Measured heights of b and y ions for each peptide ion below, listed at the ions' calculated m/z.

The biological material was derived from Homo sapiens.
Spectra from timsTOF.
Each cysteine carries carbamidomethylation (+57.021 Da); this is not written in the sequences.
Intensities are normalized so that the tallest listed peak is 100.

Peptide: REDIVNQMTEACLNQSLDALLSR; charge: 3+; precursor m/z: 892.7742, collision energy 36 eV
262.151;45 y2
428.220;70 b7²⁺
488.319;88 y4
501.783;69 y9²⁺
558.804;100 y10²⁺
559.356;59 y5
608.785;63 b10²⁺
613.330;59 b5
644.304;71 b11²⁺
674.383;49 y6
787.467;61 y7
795.401;52 y14²⁺
845.925;54 y15²⁺
855.432;8 b7
874.499;37 y8
975.475;88 y17²⁺
986.472;37 b8
1095.002;56 b19²⁺
1229.685;50 y11
1287.600;21 b11
1389.715;9 y12

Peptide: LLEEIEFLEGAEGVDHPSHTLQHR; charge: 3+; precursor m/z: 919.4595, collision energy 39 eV
356.218;81 b3
485.261;78 b4
488.260;100 y8²⁺
598.345;48 b5
614.302;24 y10²⁺
692.347;52 y12²⁺
727.387;41 b6
792.387;58 y14²⁺
820.898;80 y15²⁺
874.456;65 b7
885.419;52 y16²⁺
941.961;59 y17²⁺
975.512;58 y8
987.540;66 b8
1015.496;74 y18²⁺
1080.017;49 y19²⁺
1112.571;56 y9
1116.582;37 b9
1201.080;40 y21²⁺
1265.601;54 y22²⁺

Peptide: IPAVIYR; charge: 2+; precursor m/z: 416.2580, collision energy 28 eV
282.181;54 b3
381.250;40 b4
451.266;61 y3
550.335;96 y4
621.372;100 y5
718.425;55 y6

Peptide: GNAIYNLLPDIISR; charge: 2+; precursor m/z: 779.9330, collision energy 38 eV
172.072;12 b2
243.109;12 b3
262.151;9 y2
356.193;19 b4
375.235;11 y3
488.319;29 y4
519.256;7 b5
603.346;18 y5
633.299;11 b6
700.399;100 y6
746.383;14 b7
813.483;99 y7
859.467;6 b8
926.567;16 y8
1040.610;29 y9
1203.673;24 y10
1316.757;8 y11
1387.794;9 y12

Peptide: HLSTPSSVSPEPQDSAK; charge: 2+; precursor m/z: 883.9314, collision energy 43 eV
338.182;85 b3
536.283;100 b5
645.320;62 y6
710.347;90 b7
809.415;59 b8
871.416;68 y8
896.447;55 b9
958.448;23 y9
1057.516;78 y10
1122.543;88 b11
1328.633;49 y13
1429.681;49 y14

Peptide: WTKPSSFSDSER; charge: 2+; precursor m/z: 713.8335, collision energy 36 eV
506.221;79 y4
593.253;100 y5
687.346;96 b6
827.353;31 y7
1011.438;88 y9
1139.533;55 y10

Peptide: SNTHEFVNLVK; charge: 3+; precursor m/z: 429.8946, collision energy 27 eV
246.181;76 y2
473.308;7 y4
543.801;73 y9²⁺
569.231;63 b5
572.377;100 y5
716.300;18 b6
719.445;37 y6
815.368;40 b7
848.488;56 y7
929.411;32 b8
985.547;37 y8